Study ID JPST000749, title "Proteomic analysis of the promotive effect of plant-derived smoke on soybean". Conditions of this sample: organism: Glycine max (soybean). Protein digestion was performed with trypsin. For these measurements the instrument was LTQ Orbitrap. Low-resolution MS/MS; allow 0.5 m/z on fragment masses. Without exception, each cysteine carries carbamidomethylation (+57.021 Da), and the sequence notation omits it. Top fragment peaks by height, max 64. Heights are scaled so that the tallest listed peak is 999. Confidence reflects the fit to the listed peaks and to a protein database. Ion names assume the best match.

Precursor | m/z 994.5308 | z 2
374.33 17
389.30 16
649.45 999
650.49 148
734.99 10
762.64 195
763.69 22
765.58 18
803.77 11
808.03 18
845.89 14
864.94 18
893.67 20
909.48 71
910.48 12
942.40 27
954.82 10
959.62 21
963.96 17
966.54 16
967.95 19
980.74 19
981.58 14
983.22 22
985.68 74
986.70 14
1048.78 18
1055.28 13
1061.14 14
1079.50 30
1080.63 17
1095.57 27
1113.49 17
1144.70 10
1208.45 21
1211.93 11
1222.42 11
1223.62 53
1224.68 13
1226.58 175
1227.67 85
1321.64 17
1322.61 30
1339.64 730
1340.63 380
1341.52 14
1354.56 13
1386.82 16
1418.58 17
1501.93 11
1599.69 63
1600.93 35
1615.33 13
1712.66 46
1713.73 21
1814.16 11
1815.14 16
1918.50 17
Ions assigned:
649.45,y(5)
650.49,y(5) 13C
762.64,y(6)
763.69,y(6) 13C
909.48,y(7)
910.48,y(7) 13C
985.68,prec-H2O 2+
1079.50,b(9)
1080.63,b(9) 13C
1095.57,y(9)
1208.45,b(10)-H2O
1223.62,y(10)
1224.68,y(10) 13C
1226.58,b(10)
1227.67,b(10) 13C
1322.61,b(11)-NH3
1339.64,b(11)
1340.63,b(11) 13C
1599.69,b(13)
1712.66,b(14)
1713.73,b(14) 13C
Assignment: LFILDYQDAFIPYLTR
Estimated confidence: 99%
Not ruled out: n/a
Modifications: none
Formula: C97H142N20O25
Theoretical neutral mass: 1987.0455 Da
Mass error: +0.8 ppm
Matched intensity: 84%
Bonds covered: 7 of 15
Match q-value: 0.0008
Measured neutral mass: 1987.047 Da
Residues whose order the peaks leave open: L1-Y6, D8-A9, P12-Y13, T15-R16